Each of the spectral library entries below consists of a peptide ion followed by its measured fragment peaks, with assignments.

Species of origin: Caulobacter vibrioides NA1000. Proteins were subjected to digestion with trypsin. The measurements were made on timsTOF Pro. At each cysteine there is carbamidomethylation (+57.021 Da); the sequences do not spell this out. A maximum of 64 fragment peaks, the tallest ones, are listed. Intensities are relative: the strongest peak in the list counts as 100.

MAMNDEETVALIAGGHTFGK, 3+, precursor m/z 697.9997
BEGIN PEAKS
334.1229 [13] "b3"
342.0927 [5]
351.1998 [9] "y3"
359.1186 [8] "NDE internal"
387.6968 [9] "y8(2+)"
424.1914 [7]
431.1492 [10]
452.2463 [10] "y4"
488.1608 [6] "NDEE internal"
490.1568 [8] "MNDE internal"
511.1958 [8]
511.2289 [7]
518.1707 [7]
536.3041 [9] "y11(2+)"
537.2748 [5]
544.1703 [7]
553.1837 [5]
556.2233 [6]
561.2040 [8]
562.1946 [18]
571.1960 [15]
571.2643 [6]
589.3095 [12] "y5"
646.3295 [19] "y6"
670.2565 [8]
674.2181 [5] "b6-H2O"
684.3454 [10]
690.2413 [8]
692.2365 [7] "b6"
703.3480 [79] "y7"
720.2513 [10]
721.3970 [6]
739.3358 [8]
756.3727 [15] "y8-H2O"
759.3149 [10]
774.3878 [100] "y8"
796.4197 [7]
821.2823 [6] "b7"
822.9167 [6] "y16(2+)"
869.4664 [6] "y9-H2O"
872.3405 [11]
872.3923 [6]
887.4705 [80] "y9"
890.3521 [8]
904.3149 [22] "b8-H2O"
922.3279 [13] "b8"
924.3270 [6]
980.9767 [11] "y19(2+)"
1000.5543 [28] "y10"
1003.3831 [24] "b9-H2O"
1021.3955 [7] "b9"
1053.4694 [5]
1071.5928 [38] "y11"
1074.4164 [5] "b10-H2O"
1075.4174 [8] "b10-NH3"
1092.4349 [21] "b10"
1094.4377 [9]
1126.5814 [14]
1399.7312 [6]
1739.8265 [9]
1758.8685 [21] "y17"
1871.8788 [11] "y18-H2O"
1889.9028 [35] "y18"
1961.9391 [22]
END PEAKS
Reliability: 99%